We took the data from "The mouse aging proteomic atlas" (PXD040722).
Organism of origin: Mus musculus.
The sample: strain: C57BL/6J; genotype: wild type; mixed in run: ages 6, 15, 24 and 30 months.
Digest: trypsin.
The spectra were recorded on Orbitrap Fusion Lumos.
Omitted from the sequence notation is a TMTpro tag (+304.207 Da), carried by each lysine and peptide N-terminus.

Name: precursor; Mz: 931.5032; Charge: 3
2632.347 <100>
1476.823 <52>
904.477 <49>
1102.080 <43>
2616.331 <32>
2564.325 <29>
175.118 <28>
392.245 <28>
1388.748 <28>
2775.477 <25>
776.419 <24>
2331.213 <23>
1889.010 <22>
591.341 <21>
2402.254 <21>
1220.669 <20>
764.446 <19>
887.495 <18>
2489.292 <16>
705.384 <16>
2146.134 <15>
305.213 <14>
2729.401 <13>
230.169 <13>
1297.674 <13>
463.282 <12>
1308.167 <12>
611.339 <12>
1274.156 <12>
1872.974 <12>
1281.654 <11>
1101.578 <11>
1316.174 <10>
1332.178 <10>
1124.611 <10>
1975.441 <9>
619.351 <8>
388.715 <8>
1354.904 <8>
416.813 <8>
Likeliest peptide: SAQGGAQPSVEAPAPPRPTATQLTR [90%]
PTMs: only the fixed ones
Formula: C113[13C]7H199N35[15N]2O39
Precursor mass error: -0.8 ppm
Matched intensity: 42%
Bonds covered: 10 of 24
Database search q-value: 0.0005
Source protein: Mitochondrial glutamate carrier 1 (Slc25a22, Q9D6M3)
Species: Mus musculus
Measured neutral mass: 2791.488 Da
Order not fixed by the main ion series: P8-E11, A12-A14, P15-R17, P18-T24
Assigned peaks:
2632.347 <100> <unassigned>
1476.823 <52> <y14>
904.477 <49> <b7>
1102.080 <43> <unassigned>
2616.331 <32> <unassigned>
2564.325 <29> <unassigned>
175.118 <28> <y1>
392.245 <28> <b1>
1388.748 <28> <y13-17>
2775.477 <25> <unassigned>
776.419 <24> <b6>
2331.213 <23> <unassigned>
1889.010 <22> <y18>
591.341 <21> <b3>
2402.254 <21> <unassigned>
1220.669 <20> <y11-17>
764.446 <19> <unassigned>
887.495 <18> <y8>
2489.292 <16> <unassigned>
705.384 <16> <b5>
2146.134 <15> <unassigned>
305.213 <14> <whole tag>
2729.401 <13> <unassigned>
230.169 <13> <unassigned>
1297.674 <13> <unassigned>
463.282 <12> <b2>
1308.167 <12> <unassigned>
611.339 <12> <unassigned>
1274.156 <12> <unassigned>
1872.974 <12> <unassigned>
1281.654 <11> <unassigned>
1101.578 <11> <y22^2>
1316.174 <10> <unassigned>
1332.178 <10> <unassigned>
1124.611 <10> <unassigned>
1975.441 <9> <unassigned>
619.351 <8> <y11^2>
388.715 <8> <unassigned>
1354.904 <8> <unassigned>
416.813 <8> <unassigned>